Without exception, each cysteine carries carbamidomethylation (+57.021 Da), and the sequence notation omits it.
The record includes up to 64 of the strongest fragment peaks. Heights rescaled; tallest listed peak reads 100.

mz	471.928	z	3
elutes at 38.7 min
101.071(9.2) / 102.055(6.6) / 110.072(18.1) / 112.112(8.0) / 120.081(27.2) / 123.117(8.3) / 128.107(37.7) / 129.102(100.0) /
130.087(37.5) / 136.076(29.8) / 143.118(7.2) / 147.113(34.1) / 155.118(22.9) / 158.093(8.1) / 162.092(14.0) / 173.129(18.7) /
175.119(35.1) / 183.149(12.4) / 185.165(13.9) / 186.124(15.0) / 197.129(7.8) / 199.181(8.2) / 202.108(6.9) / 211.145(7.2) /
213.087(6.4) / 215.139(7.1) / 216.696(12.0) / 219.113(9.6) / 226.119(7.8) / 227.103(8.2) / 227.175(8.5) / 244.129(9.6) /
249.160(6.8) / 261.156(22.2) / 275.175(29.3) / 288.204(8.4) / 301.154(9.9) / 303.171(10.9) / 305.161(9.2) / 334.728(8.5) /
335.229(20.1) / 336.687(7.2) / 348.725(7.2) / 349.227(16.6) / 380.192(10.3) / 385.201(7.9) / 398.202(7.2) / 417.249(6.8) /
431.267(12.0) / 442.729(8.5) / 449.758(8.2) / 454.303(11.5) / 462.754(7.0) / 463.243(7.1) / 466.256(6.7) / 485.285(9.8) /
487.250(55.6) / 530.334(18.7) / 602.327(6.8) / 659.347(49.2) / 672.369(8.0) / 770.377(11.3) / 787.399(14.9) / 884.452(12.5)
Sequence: [Delta:H(2)C(2)]-LYKVPDGKPENK [very likely]
Mods: an acetaldehyde adduct on the N-terminus; Calculated monoisotopic mass: 1412.7664 Da; Share of listed intensity explained: 47%; Backbone bonds with an ion: 8 of 11; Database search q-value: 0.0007; Organism: Mus musculus; Neutral mass: 1412.762 Da
Fragment annotation:
m/z 129.102: y1-H2O
m/z 487.250: y4
m/z 130.087: y1-NH3
m/z 147.113: y1
m/z 136.076: imm. Y
m/z 275.175: a2
m/z 261.156: y2
m/z 530.334: b4
m/z 787.399: y7
m/z 884.452: y8
m/z 431.267: b3
m/z 770.377: y7-NH3
m/z 303.171: b2
m/z 301.154: DGK internal
m/z 244.129: y4²⁺
m/z 442.729: y8²⁺
m/z 672.369: y6
m/z 112.112: a1
m/z 385.201: y7-H2O²⁺
m/z 398.202: PDGK internal
m/z 336.687: y6²⁺
m/z 466.256: prec-NH3³⁺
m/z 102.055: imm. E

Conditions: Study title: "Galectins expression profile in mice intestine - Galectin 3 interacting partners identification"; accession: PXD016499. Source species: Mus musculus. Recorded for this sample: strain: C57BL/6; material: jejunum enterocytes. Digest: trypsin. Fragmentation technique: HCD.